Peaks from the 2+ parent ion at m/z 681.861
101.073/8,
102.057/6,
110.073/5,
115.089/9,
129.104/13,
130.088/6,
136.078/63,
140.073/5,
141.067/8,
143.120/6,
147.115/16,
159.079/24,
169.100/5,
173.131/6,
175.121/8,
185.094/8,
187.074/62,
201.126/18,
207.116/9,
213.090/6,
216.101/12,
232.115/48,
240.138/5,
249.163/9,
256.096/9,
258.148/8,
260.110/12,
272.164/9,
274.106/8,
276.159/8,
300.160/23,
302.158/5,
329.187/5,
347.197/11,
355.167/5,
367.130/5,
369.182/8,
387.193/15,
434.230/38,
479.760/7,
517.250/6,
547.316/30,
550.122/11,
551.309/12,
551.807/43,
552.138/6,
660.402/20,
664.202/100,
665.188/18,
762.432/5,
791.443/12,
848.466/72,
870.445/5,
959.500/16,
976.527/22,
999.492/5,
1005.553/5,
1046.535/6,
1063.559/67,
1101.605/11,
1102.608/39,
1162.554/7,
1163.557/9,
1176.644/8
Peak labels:
immonium Q	101.073
immonium E	102.057
y1-H2O	129.104
y1-NH3	130.088
y1	147.115
a2	159.079
internal IS-CO	173.131
b2	187.074
internal IS	201.126
internal SQ	216.101
y2-H2O	258.148
a3	272.164
y2	276.159
b3	300.160
internal GMI	302.158
y3-H2O	329.187
y3	347.197
b4-H2O	369.182
b4	387.193
y4	434.230
y9-H2O^2	479.760
y5	547.316
y6	660.402
y7	791.443
y8	848.466
y9-NH3	959.500
y9	976.527
b10-NH3	999.492
y10-NH3	1046.535
y10	1063.559
y11	1176.644
Interpretation: GEISQGMILSAEK
Posterior probability: 99%
Explained intensity: 53% | Organism: Carnobacterium divergens

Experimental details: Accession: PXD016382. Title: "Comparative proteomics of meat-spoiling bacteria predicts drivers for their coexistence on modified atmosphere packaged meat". Sample conditions: material: bacterial cells; medium: meat simulation medium; time: exponential growth phase. Digestion protease: trypsin. The measurements used Q Exactive HF-X as the mass spectrometer and HCD for fragmentation.